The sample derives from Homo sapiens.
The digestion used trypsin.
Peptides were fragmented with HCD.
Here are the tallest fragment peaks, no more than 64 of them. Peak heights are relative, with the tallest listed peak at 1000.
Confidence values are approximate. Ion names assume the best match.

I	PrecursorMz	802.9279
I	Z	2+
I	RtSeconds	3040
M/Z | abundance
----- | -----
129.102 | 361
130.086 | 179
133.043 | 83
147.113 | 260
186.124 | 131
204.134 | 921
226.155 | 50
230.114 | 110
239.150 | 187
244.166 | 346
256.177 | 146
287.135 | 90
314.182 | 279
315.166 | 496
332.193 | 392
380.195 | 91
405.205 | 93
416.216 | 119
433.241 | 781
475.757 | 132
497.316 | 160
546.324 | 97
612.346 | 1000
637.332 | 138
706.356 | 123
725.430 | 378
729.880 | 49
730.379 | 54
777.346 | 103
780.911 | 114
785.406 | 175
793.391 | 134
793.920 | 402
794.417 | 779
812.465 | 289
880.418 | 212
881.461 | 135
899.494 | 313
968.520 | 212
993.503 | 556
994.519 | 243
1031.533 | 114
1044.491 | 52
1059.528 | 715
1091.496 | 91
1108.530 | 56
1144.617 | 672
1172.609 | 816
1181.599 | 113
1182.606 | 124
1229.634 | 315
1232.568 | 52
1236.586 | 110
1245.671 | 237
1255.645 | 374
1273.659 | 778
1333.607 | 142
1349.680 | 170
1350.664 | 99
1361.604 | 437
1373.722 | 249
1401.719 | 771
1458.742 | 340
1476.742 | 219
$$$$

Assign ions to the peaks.
147.113 [y1], 204.134 [y2], 332.193 [y3], 433.241 [y4], 546.324 [y5], 706.356 [y6], 793.391 [y7], 880.418 [y8], 993.503 [y9], 1108.530 [y10], 1236.586 [y11], 1349.680 [y12], 256.177 [b2], 497.316 [b4], 612.346 [b5], 725.430 [b6], 812.465 [b7], 899.494 [b8], 1059.528 [b9], 1172.609 [b10], 1273.659 [b11], 637.332 [b11^2+], 1401.719 [b12], 1458.742 [b13], 129.102 [y1-H2O], 130.086 [y1-NH3], 186.124 [y2-H2O], 314.182 [y3-H2O], 315.166 [y3-NH3], 416.216 [y4-NH3], 1091.496 [y10-NH3], 239.150 [b2-NH3], 1255.645 [b11-H2O], 1031.533 [a9], 1144.617 [a10], 1373.722 [a12], 793.920 [parent-H2O^2+], 794.417 [parent-NH3^2+], 230.114 [internal-TQ], 287.135 [internal-TQG], 133.043 [imm C(cam)]

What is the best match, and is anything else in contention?
VRLQDLSSC(cam)ITQGK
Probability correct: 0.99

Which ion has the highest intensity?
That's b5 at m/z 612.346, in other words the first 5 residues (VRLQD), charge 1+.

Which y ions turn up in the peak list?
y1, y2, y3, y4, y5, y6, y7, y8, y9, y10, y11 and y12.

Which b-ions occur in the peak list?
b2, b4, b5, b6, b7, b8, b9, b10, b11, b12 and b13.